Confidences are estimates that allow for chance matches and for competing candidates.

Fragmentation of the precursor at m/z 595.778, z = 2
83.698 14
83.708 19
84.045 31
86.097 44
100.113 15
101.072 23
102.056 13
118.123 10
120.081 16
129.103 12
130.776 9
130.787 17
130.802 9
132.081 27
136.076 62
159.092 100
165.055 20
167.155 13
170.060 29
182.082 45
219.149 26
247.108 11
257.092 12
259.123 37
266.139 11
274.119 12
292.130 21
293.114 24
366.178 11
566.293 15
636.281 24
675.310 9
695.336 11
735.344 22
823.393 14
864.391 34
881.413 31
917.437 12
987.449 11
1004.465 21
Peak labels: y1 = 182.082; y5 = 675.310; y7 = 917.437; y8 = 1004.465; b2 = 274.119; b7 = 881.413; y2-H2O = 292.130; y2-NH3 = 293.114; y8-NH3 = 987.449; int EHV = 366.178; Imm-E-H2O = 84.045; Imm-L/I = 86.097; Imm-Q = 101.072; Imm-E = 102.056; Imm-Y = 136.076; Imm-W = 159.092
Rank 1: WSIEHVEQY - confident
PTMs: none | Formula: C55H75N13O17 | Monoisotopic mass: 1189.5404 Da | Matched intensity: 52% | Bonds covered: 5 of 8 | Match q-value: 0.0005 | Protein's organism: Homo sapiens

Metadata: Taxonomy: Homo sapiens. Note that the peptides were measured with no protease digestion. The data come from Q Exactive HF.